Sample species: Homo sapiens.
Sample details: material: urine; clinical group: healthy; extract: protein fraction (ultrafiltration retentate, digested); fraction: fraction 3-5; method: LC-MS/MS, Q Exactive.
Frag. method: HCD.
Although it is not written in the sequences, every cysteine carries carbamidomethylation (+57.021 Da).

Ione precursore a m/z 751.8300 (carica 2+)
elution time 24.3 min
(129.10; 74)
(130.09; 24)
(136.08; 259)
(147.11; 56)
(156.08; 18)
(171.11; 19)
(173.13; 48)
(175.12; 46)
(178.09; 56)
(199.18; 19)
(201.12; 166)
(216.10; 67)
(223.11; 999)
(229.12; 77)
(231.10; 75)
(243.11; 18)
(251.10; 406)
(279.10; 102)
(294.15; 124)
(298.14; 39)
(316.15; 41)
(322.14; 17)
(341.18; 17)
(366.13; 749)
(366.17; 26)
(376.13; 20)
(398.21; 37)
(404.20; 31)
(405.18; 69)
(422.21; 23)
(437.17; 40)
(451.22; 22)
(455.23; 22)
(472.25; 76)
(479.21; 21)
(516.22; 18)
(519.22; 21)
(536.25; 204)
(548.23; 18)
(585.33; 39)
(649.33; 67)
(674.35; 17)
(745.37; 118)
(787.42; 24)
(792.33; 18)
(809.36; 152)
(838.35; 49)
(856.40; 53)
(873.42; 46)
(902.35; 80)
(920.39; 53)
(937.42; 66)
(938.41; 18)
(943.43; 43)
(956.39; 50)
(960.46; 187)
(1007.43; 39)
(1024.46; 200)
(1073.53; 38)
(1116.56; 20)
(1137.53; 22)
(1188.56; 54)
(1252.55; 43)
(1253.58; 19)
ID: SYDLSQCINQM(+15.99)K
Est. probability: 90%
Molecular formula: C61H99N17O23S2; Mass error: -5.8 ppm; Backbone bonds with an ion: 10 of 11; Residues the ladder does not order: S1-Y2
Fragment ions: 147.11 y1 | 294.15 y2 | 422.21 y3 | 536.25 y4 | 649.33 y5 | 809.36 y6 | 937.42 y7 | 1024.46 y8 | 1137.53 y9 | 251.10 b2 | 366.13 b3 | 479.21 b4 | 129.10 y1-H2O | 130.09 y1-NH3 | 404.20 y3-H2O | 472.25 y4-CH4SO | 519.22 y4-NH3 | 745.37 y6-CH4SO | 792.33 y6-NH3 | 873.42 y7-CH4SO | 920.39 y7-NH3 | 960.46 y8-CH4SO | 1007.43 y8-NH3 | 1073.53 y9-CH4SO | 1188.56 y10-CH4SO | 548.23 b5-H2O | 223.11 a2 | 451.22 a4 | 173.13 internal LS-CO | 201.12 internal LS | 216.10 internal SQ | 229.12 internal DL | 243.11 internal NQ | 279.10 internal YD | 298.14 internal DLS-H2O | 316.15 internal DLS | 376.13 internal SQC | 516.22 internal QCIN | 136.08 Imm-Y